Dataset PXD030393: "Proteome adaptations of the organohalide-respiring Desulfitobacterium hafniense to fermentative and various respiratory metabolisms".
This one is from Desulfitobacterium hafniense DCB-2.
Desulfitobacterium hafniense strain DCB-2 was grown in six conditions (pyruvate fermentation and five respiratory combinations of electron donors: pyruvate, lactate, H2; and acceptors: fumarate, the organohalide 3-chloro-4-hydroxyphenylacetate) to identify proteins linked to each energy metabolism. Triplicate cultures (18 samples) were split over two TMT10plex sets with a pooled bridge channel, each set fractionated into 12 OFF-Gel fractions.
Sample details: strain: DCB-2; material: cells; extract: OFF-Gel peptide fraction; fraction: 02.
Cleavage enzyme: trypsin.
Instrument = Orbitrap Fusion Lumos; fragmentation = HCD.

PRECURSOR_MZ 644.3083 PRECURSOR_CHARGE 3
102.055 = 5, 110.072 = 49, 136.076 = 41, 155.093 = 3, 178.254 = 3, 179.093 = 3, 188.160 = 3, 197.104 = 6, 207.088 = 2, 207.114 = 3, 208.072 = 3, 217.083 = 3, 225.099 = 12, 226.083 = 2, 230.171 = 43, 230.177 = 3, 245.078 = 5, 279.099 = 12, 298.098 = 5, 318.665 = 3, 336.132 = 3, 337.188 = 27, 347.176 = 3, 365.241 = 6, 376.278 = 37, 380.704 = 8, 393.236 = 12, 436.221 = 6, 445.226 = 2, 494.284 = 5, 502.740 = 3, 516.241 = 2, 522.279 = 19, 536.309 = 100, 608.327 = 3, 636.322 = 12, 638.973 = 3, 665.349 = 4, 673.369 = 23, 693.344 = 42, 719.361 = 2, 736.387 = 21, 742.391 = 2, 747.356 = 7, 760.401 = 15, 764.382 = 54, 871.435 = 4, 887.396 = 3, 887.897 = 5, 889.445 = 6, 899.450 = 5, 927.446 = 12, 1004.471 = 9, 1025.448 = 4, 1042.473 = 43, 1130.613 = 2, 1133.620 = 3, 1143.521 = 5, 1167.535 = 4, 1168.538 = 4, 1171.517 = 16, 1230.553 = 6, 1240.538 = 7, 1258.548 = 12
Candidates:
* [TMT6plex]-YENGAYDESHC[Carbamidomethyl]K[TMT6plex], 99%
Modifications: a TMT 6/10/11-plex tag on the N-terminus, carbamidomethylation on C11 and a TMT 6/10/11-plex tag on K12
Molecular formula: C77[13C]8H125N19[15N]2O28S
Theoretical neutral mass: 1929.8933 Da
Cleavages seen: 11 of 11
Measured neutral mass: 1929.903 Da
Matched peaks: 376.28 y1; 536.31 y2; 673.37 y3; 337.19 y3++; 760.40 y4; 380.70 y4++; 889.45 y5; 445.23 y5++; 1004.47 y6; 502.74 y6++; 1167.54 y7; 393.24 b1; 522.28 b2; 636.32 b3; 693.34 b4; 764.38 b5; 927.45 b6; 1042.47 b7; 1171.52 b8; 1258.55 b9; 742.39 y4-H2O; 871.44 y5-H2O; 436.22 y5-H2O++; 747.36 b5-NH3; 1025.45 b7-NH3; 1240.54 b9-H2O; 365.24 a1; 494.28 a2; 608.33 a3; 665.35 a4; 736.39 a5; 899.45 a6; 1143.52 a8; 1230.55 a9; 197.10 int(SH-CO); 207.09 int(SH-H2O); 217.08 int(ES); 225.10 int(SH); 245.08 int(DE); 279.10 int(YD); 298.10 int(HC[Carbamidomethyl]); 102.06 imm. E; 110.07 imm. H; 136.08 imm. Y; 230.17 cleaved tag; 1168.54 y7 iso1